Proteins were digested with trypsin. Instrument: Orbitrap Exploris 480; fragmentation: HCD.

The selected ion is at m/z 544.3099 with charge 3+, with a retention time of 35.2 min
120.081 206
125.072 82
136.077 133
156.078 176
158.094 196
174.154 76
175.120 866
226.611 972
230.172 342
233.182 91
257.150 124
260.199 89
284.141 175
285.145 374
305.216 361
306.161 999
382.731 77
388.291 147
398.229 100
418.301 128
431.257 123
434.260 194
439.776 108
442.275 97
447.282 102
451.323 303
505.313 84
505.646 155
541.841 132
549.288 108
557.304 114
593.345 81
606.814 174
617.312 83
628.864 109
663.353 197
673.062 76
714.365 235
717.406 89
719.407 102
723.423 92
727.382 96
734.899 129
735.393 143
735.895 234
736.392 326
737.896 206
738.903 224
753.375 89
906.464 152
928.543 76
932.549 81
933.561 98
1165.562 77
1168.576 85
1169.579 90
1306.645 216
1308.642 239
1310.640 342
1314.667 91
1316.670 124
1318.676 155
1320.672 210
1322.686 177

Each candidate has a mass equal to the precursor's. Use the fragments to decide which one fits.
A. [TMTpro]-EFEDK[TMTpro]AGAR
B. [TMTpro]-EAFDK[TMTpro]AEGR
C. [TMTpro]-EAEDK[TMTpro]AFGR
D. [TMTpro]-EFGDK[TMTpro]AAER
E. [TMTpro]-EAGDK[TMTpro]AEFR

D
b and y ions that find a matching peak: 2 for A, 2 for B, 2 for C, 6 for D and 2 for E.

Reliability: 0.98
Matched peaks: 120.081: imm F, 158.094: y1-NH3, 175.120: y1, 305.216: whole tag, 434.260: b1, 439.776: y5^2+, 593.345: b5^2+, 628.864: b6^2+, 753.375: b4